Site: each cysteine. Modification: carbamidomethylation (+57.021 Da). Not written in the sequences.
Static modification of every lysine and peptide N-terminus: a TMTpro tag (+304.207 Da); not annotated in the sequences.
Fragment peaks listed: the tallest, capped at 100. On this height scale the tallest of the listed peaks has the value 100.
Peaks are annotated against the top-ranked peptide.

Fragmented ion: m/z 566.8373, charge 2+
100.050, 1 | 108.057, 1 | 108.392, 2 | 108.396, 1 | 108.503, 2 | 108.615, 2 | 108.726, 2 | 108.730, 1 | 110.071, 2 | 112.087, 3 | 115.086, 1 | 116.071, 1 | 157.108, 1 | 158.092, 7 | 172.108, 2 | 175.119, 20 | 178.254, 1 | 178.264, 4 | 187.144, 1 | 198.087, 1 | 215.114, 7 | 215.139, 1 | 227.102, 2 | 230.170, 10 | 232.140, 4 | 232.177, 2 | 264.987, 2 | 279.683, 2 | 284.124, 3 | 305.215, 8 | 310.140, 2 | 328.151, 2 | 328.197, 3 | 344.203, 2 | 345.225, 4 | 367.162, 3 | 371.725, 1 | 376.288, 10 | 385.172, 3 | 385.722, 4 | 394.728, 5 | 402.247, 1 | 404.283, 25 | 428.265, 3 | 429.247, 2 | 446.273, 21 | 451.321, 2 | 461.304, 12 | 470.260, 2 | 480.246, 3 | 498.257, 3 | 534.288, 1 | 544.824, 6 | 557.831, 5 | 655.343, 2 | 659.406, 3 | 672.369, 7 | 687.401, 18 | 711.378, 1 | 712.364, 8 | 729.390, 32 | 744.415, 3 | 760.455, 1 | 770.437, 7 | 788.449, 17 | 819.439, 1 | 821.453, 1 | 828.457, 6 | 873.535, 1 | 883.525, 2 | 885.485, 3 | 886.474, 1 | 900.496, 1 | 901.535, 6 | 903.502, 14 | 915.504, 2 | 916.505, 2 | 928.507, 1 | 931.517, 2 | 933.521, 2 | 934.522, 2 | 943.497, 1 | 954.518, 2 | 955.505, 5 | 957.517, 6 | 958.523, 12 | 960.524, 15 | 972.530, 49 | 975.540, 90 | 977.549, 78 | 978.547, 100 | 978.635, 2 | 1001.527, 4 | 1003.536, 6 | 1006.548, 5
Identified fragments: y7 at 729.390, b1 at 404.283, y4 at 446.273, y1 at 175.119, b4 at 687.401, b5 at 788.449, b2 at 461.304, a1 at 376.288, cleaved tag at 305.215, y7-NH3 at 712.364, y6 at 672.369, b5-H2O at 770.437, y2-NH3 at 215.114, y1-NH3 at 158.092, b6 at 901.535, prec-H2O++ at 557.831, y3 at 345.225, y2 at 232.140, y3-NH3 at 328.197, internal-GPET at 385.172, internal-GPE at 284.124, a4 at 659.406, y4-H2O at 428.265, R-NH3 immonium at 112.087, internal-PETLG at 498.257, internal-PET at 328.151, b6-H2O at 883.525, internal-PET-H2O at 310.140, y4-NH3 at 429.247, y6-NH3 at 655.343, a5 at 760.455, a6 at 873.535, y1-H2O at 157.108, y7-H2O at 711.378
Candidate: VGPETLGR (very high)
Theoretical neutral mass: 1131.6573 Da
Error: +2.5 ppm
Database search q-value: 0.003
Termini: one end was not made by the enzyme

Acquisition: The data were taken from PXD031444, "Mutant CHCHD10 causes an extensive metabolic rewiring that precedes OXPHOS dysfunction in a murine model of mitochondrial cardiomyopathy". Taxon: Mus musculus. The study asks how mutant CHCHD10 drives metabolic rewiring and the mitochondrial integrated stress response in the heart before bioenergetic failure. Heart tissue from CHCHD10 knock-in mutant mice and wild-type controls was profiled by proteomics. Experimental condition: material: heart. Proteolytic enzyme: trypsin. The mass spectrometer used was Orbitrap Fusion Lumos, with HCD as the fragmentation method.